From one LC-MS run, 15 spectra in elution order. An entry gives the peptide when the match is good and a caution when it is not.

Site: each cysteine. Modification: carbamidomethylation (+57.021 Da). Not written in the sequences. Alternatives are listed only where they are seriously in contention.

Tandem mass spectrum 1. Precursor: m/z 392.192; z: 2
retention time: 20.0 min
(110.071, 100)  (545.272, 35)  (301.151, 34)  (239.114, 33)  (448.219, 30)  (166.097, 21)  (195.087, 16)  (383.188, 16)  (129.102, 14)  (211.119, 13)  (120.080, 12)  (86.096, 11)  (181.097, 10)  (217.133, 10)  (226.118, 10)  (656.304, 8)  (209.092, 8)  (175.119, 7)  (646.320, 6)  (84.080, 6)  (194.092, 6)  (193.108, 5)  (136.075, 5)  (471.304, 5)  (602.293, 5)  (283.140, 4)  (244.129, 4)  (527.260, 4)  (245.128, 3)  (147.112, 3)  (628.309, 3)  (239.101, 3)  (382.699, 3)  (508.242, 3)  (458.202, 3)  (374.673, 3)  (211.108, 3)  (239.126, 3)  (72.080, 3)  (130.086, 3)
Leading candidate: HTPFGN[Ammonia-loss]K
Assignment confidence: 75%
Alternative assignments: none found
Interpreted peaks: 84.080 [K-NH3 immonium], 110.071 [H immonium], 120.080 [F immonium], 129.102 [y1-H2O], 130.086 [y1-NH3], 147.112 [y1], 211.119 [a2], 217.133 [int(PF-CO)], 226.118 [y2-H2O], 239.114 [b2], 244.129 [y2], 245.128 [int(PF)], 283.140 [y3-H2O], 301.151 [y3], 383.188 [prec-H2O++], 448.219 [y4], 545.272 [y5], 628.309 [y6-H2O], 646.320 [y6]

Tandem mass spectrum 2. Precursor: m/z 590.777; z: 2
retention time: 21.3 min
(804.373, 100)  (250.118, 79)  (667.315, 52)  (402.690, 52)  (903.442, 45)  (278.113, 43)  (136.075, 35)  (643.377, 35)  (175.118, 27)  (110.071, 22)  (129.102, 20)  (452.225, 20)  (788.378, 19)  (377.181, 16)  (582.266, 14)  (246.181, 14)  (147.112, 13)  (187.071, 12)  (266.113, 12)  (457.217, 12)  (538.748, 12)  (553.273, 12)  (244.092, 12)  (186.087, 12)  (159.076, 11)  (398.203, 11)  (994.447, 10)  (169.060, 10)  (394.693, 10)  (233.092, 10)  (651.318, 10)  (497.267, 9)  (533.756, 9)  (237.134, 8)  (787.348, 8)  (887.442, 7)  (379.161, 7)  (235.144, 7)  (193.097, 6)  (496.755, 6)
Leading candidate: no reliable match

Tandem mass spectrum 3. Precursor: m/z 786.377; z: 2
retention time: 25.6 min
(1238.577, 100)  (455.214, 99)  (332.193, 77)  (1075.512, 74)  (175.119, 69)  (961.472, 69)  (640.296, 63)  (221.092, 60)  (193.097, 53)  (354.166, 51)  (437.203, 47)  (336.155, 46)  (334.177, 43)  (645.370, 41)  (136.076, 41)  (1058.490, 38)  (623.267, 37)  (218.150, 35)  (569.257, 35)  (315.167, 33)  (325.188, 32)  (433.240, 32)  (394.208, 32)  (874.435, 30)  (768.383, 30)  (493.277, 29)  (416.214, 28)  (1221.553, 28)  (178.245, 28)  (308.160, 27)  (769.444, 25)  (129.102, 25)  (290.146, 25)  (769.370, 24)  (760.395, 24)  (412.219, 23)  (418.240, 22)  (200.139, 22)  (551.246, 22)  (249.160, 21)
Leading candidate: GYIYNSNDNLKDR
Assignment confidence: 99%
Alternative assignments: none found
Formula: C67H102N20O24; Theoretical neutral mass: 1570.7376 Da; Bond coverage: 10 of 12; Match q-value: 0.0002; Residues whose order the peaks leave open: G1-Y2, N9-L10
Interpreted peaks: 136.076 [Y immonium], 175.119 [y1], 193.097 [a2], 221.092 [b2], 290.146 [y2], 334.177 [b3], 418.240 [y3], 645.370 [y5], 760.395 [y6], 874.435 [y7], 961.472 [y8], 1058.490 [y9-NH3], 1075.512 [y9], 1221.553 [y10-NH3], 1238.577 [y10]

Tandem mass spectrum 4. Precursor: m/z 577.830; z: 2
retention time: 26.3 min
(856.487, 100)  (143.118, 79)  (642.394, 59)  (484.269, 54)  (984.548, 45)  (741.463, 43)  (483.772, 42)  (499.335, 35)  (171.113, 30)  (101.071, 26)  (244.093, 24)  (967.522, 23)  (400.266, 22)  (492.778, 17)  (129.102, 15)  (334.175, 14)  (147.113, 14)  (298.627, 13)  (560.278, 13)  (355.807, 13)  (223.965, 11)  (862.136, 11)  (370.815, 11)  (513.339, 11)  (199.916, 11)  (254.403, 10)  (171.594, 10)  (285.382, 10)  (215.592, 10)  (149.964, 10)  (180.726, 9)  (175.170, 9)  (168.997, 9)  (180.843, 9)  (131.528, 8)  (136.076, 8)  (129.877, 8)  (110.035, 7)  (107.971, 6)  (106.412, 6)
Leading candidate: GIQDVE[Methyl]VRPK
Assignment confidence: 90%
Alternative assignments: none found
Formula: C50H87N15O16; Theoretical neutral mass: 1153.6455 Da; Bond coverage: 7 of 9; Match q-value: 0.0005; Residues whose order the peaks leave open: G1-I2, R8-P9
Interpreted peaks: 101.071 [Q immonium], 129.102 [y1-H2O], 143.118 [a2], 147.113 [y1], 171.113 [b2], 244.093 [int(QD)], 400.266 [y3], 483.772 [y8-H2O++], 484.269 [y8-NH3++], 492.778 [y8++], 499.335 [y4], 642.394 [y5], 741.463 [y6], 856.487 [y7], 967.522 [y8-NH3], 984.548 [y8]

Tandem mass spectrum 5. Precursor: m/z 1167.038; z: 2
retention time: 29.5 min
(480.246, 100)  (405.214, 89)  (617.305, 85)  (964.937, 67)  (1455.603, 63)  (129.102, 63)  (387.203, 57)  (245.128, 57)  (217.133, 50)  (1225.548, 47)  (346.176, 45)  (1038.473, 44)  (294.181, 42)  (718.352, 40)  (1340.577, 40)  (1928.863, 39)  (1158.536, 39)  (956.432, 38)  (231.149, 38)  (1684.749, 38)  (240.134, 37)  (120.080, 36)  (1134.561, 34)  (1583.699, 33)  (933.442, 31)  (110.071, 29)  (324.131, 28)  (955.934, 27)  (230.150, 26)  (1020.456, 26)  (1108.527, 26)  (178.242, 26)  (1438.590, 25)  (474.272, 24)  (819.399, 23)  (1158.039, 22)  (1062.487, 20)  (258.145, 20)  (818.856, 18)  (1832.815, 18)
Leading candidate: not identified

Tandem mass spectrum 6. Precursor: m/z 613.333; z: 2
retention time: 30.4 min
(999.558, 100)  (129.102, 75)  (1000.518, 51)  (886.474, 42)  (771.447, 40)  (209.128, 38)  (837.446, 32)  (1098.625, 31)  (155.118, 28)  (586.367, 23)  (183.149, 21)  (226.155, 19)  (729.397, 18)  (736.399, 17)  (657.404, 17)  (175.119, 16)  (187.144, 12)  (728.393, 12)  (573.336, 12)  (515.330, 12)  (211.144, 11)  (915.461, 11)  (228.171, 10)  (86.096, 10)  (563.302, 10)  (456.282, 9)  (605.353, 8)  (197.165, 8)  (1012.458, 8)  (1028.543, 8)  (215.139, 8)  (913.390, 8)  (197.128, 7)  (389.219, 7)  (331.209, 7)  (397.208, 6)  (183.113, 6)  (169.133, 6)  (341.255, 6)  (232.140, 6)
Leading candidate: [Delta:H(2)C(2)]-AKYTYGVLER
Assignment confidence: 75%
Alternative assignments: none found
Interpreted peaks: 86.096 [L/I immonium], 175.119 [y1], 209.128 [b2-NH3], 226.155 [b2], 389.219 [b3], 573.336 [y5], 736.399 [y6], 837.446 [y7], 1000.518 [y8]

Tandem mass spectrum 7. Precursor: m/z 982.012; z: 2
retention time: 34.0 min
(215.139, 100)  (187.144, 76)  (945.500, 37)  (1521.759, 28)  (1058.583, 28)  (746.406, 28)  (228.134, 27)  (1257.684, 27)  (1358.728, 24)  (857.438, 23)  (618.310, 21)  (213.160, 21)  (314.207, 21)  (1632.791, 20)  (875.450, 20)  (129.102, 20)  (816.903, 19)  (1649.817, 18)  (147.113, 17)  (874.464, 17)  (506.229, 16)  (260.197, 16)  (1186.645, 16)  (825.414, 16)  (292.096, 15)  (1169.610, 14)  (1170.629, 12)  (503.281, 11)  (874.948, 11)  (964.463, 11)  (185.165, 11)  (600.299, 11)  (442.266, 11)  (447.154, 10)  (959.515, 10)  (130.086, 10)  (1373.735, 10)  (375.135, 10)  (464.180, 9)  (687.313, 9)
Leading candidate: TLVQM[Dioxidation]TAQLAQKDNELK
Assignment confidence: 90%
Alternative assignments: none found
Formula: C82H143N23O30S; Theoretical neutral mass: 1962.0092 Da; Bond coverage: 14 of 16; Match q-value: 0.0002; Residues whose order the peaks leave open: T1-L2, N14-E15
Interpreted peaks: 129.102 [y1-H2O], 130.086 [y1-NH3], 147.113 [y1], 185.165 [int(LV-CO)], 187.144 [a2], 213.160 [int(LV)], 215.139 [b2], 228.134 [int(VQ)], 260.197 [y2], 292.096 [int(QM[Dioxidation])], 314.207 [b3], 442.266 [b4], 464.180 [int(QM[Dioxidation]TA)], 503.281 [y4], 600.299 [y5-H2O], 618.310 [y5], 746.406 [y6], 816.903 [y14-NH3++], 825.414 [y14++], 857.438 [y7-NH3], 874.464 [y7], 874.948 [y15++], 875.450 [y15++ isotope], 945.500 [y8], 1058.583 [y9], 1169.610 [y10-NH3], 1186.645 [y10], 1257.684 [y11], 1358.728 [y12], 1521.759 [y13], 1632.791 [y14-NH3], 1649.817 [y14]

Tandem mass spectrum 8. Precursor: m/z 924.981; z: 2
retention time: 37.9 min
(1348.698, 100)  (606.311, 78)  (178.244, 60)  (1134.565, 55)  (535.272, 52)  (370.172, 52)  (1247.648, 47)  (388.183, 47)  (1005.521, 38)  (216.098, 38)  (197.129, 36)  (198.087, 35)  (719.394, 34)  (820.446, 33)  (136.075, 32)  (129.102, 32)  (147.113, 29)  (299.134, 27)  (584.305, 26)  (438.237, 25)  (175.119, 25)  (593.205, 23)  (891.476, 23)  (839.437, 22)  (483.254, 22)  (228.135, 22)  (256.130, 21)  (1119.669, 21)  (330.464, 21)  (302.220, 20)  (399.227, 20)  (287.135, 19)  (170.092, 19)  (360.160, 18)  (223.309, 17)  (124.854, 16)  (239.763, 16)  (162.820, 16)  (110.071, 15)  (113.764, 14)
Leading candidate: ATNTLTLENATIATTADK
Assignment confidence: 99%
Alternative assignments: none found
Formula: C77H133N21O31; Theoretical neutral mass: 1847.9476 Da; Bond coverage: 12 of 17; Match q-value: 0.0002; Residues whose order the peaks leave open: A1-N3, T14-D17
Interpreted peaks: 129.102 [y1-H2O], 147.113 [y1], 198.087 [int(TN-H2O)], 216.098 [int(TN)], 287.135 [b3], 370.172 [b4-H2O], 388.183 [b4], 483.254 [b5-H2O], 535.272 [y5], 584.305 [b6-H2O], 606.311 [y6], 719.394 [y7], 820.446 [y8], 891.476 [y9], 1005.521 [y10], 1134.565 [y11], 1247.648 [y12], 1348.698 [y13]

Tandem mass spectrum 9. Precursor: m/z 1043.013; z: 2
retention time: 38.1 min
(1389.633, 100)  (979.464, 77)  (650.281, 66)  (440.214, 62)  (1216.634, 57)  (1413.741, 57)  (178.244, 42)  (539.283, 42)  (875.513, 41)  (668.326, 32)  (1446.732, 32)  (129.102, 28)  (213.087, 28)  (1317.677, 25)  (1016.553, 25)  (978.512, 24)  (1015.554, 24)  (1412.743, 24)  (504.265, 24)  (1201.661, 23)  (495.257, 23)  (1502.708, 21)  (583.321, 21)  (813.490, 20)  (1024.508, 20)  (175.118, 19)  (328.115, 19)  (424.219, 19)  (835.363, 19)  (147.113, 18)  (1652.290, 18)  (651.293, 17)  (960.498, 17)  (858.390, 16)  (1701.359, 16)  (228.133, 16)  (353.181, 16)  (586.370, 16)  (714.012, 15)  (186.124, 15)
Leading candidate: AAAQGIAIPTAVADNAPM[Dioxidation]NEK
Assignment confidence: 35%
Alternative assignments: none found
Interpreted peaks: 129.102 [y1-H2O], 147.113 [y1], 186.124 [a3], 495.257 [b6-NH3], 583.321 [b7], 650.281 [y5], 835.363 [y7], 1389.633 [y13], 1502.708 [y14]

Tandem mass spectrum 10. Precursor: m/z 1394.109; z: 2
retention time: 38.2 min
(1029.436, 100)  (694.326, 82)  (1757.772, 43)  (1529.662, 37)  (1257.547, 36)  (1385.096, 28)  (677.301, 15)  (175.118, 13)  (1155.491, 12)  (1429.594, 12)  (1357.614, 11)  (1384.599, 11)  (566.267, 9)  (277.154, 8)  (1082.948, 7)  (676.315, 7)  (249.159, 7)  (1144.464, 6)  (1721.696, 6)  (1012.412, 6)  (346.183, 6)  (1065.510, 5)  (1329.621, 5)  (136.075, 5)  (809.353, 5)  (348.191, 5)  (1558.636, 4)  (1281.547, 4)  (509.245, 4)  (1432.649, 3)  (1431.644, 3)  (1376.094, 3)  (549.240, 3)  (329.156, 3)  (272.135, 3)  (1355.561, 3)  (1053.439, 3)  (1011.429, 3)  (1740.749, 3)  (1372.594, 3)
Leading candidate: none found

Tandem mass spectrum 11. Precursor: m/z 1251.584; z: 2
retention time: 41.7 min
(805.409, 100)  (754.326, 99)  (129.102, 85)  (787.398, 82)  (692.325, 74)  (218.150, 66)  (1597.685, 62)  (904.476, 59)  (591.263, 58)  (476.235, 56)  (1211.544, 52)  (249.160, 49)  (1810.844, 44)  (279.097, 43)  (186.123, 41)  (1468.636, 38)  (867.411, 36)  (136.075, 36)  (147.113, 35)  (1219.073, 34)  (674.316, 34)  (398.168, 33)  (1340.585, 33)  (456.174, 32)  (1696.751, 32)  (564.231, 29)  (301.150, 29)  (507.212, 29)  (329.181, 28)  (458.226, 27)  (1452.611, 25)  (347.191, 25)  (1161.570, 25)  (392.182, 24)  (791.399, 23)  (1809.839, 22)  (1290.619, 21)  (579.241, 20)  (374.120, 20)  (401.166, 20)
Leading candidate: LYDDGKLVEQESEQLYDEEAK isolated at M+1
Assignment confidence: 99%
Alternative assignments: none found
Formula: C108H165N25O43; Theoretical neutral mass: 2500.1493 Da; Bond coverage: 16 of 20; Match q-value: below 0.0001; Taxon: Prevotella intermedia; Residues whose order the peaks leave open: L1-D3, S12-Q14
Interpreted peaks: 129.102 [y1-H2O], 136.075 [Y immonium], 147.113 [y1], 186.123 [int(GK)], 218.150 [y2], 249.160 [a2], 279.097 [int(YD)], 301.150 [int(DGK)], 329.181 [y3-H2O], 347.191 [y3], 374.120 [int(DEE)], 392.182 [b3], 458.226 [y4-H2O], 476.235 [y4], 507.212 [b4], 564.231 [b5], 591.263 [y5], 674.316 [b6-H2O], 692.325 [b6], 754.326 [y6], 787.398 [b7-H2O], 805.409 [b7], 867.411 [y7], 904.476 [b8], 1161.570 [b10], 1211.544 [y10], 1290.619 [b11], 1340.585 [y11], 1468.636 [y12], 1597.685 [y13], 1696.751 [y14], 1809.839 [y15], 1810.844 [y15 isotope]

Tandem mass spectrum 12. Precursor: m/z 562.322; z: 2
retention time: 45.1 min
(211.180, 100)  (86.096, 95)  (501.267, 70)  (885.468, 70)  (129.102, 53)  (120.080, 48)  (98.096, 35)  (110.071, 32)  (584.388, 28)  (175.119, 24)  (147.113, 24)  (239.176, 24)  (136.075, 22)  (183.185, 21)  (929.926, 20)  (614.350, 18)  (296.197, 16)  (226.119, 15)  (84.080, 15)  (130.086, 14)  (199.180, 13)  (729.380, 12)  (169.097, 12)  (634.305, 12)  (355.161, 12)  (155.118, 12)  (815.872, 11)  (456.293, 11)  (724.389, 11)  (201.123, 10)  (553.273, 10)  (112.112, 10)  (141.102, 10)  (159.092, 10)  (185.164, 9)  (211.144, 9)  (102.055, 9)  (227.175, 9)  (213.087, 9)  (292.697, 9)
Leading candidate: [Delta:H(2)C(2)]-IVGVDLPQEK
Assignment confidence: 80%
Alternative assignments: none found
Interpreted peaks: 84.080 [K-NH3 immonium], 86.096 [L/I immonium], 102.055 [E immonium], 112.112 [a1], 129.102 [y1-H2O], 130.086 [y1-NH3], 147.113 [y1], 211.144 [int(LP)], 211.180 [a2], 226.119 [int(PQ)], 239.176 [b2], 296.197 [b3], 355.161 [int(PQE)], 501.267 [y4], 614.350 [y5], 729.380 [y6], 885.468 [y8]

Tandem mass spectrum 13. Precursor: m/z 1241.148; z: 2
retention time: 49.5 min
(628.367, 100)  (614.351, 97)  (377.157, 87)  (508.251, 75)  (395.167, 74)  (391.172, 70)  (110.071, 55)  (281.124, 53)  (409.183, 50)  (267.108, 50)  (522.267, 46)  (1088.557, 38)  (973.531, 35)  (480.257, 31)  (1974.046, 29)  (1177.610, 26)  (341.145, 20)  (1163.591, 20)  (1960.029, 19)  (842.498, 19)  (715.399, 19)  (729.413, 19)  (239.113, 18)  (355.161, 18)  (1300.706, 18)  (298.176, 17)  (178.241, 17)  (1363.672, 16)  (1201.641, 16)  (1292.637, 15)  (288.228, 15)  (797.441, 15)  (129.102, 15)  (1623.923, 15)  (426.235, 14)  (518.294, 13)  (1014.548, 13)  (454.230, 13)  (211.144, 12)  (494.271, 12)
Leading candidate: no confident match

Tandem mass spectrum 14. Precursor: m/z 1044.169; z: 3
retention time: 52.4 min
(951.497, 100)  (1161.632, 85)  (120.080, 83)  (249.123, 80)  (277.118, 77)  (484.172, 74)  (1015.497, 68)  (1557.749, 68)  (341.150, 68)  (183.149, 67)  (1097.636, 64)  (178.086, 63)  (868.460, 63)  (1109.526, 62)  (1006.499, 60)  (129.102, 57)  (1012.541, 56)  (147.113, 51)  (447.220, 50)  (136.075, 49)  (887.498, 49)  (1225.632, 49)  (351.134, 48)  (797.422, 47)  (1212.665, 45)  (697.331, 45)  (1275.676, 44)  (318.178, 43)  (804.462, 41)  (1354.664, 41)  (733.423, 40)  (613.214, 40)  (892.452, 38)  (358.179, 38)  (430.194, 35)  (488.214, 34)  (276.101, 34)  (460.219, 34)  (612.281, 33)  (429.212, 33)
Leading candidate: FEAGMPLYGHELSETINPIM[Dioxidation]AGLSM[Oxidation]FVK
Assignment confidence: 25%
Alternative assignments: FEAGM[Oxidation]PLYGHELSETINPIMAGLSM[Dioxidation]FVK - 10%
Interpreted peaks (first sequence): 120.080 [F immonium], 129.102 [y1-H2O], 136.075 [Y immonium], 147.113 [y1], 249.123 [a2], 277.118 [b2], 488.214 [int(NPIM[Dioxidation])], 697.331 [int(PLYGHE)], 733.423 [y7-CH4SO], 797.422 [y7], 804.462 [y8-CH4SO], 868.460 [y8], 1354.664 [y24-H2O++]

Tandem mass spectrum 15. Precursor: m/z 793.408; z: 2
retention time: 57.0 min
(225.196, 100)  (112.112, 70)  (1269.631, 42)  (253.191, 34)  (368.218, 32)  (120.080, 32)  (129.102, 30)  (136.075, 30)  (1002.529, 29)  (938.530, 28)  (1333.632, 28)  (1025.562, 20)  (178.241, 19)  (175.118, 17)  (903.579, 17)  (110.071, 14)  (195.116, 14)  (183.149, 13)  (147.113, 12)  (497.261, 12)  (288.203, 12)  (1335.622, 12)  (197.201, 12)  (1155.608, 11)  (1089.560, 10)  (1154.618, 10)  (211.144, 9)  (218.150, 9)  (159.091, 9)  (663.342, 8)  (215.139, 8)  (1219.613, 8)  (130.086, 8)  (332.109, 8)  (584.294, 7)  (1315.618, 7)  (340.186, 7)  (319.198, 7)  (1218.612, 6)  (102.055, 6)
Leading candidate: [Delta:H(2)C(2)]-IIDESPLEM[Oxidation]VEIR
Assignment confidence: 80%
Alternative assignments: none found
Interpreted peaks: 102.055 [E immonium], 112.112 [a1], 175.118 [y1], 183.149 [int(PL-CO)], 211.144 [int(PL)], 225.196 [a2], 253.191 [b2], 288.203 [y2], 332.109 [int(DES)], 340.186 [int(PLE)], 368.218 [b3], 497.261 [b4], 584.294 [b5], 938.530 [y8-CH4SO], 1002.529 [y8], 1025.562 [y9-CH4SO], 1089.560 [y9], 1218.612 [y10], 1219.613 [y10 isotope], 1269.631 [y11-CH4SO], 1315.618 [y11-H2O], 1333.632 [y11]

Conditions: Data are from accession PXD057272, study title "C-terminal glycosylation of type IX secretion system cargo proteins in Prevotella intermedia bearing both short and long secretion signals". Sample source (organism): Prevotella intermedia ATCC 25611 = DSM 20706. Sample details: strain: ATCC 25611; medium: brain-heart infusion and tryptic soy broth with hemin, vitamin K and cysteine; time: 24 h growth. Protease for the digest: trypsin. Instrument: Orbitrap Fusion Lumos.